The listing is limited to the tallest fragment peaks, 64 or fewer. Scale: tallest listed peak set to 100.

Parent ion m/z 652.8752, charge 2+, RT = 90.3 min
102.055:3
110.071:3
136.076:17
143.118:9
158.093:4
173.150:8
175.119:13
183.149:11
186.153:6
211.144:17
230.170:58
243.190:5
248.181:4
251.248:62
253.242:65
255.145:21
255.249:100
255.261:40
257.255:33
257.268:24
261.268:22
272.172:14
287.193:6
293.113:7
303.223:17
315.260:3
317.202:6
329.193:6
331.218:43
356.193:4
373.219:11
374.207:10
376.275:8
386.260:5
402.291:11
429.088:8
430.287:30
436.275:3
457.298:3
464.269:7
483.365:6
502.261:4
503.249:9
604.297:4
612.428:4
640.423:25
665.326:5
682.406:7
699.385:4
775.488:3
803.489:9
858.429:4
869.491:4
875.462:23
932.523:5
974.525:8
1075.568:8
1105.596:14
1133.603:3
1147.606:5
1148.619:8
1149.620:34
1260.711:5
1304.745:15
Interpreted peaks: 102.055 Imm-E, 136.076 Imm-Y, 158.093 y1-17, 175.119 y1, 230.170 intact tag, 255.145 y2-17, 272.172 y2, 303.223 a1, 331.218 b1, 356.193 y3-17, 373.219 y3, 374.207 PLY internal, 402.291 a2, 430.287 b2, 502.261 y4, 503.249 PLYE internal, 604.297 PLYET internal, 612.428 a4, 640.423 b4, 665.326 y5, 775.488 a5, 803.489 b5, 858.429 y7-17, 875.462 y7, 932.523 b6, 974.525 y8, 1304.745 p
Likeliest peptide: [+229.1629]-TVPLYETPR (confident, 99%)
Chemical formula: C57[13C]4H98N13[15N]O17
Monoisotopic mass: 1303.7339 Da
Intensity explained: 40%
Source protein: DNA damage-binding protein 1 (A0A3Q2G2R5)
Position in protein: 714-722
Measured neutral mass: 1303.736 Da
Order not shown by the fragments: P3-L4

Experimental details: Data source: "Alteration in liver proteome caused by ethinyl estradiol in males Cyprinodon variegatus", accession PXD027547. The sample was sourced from Cyprinodon variegatus. Digestion of the proteins employed trypsin. The data come from LTQ Orbitrap Elite.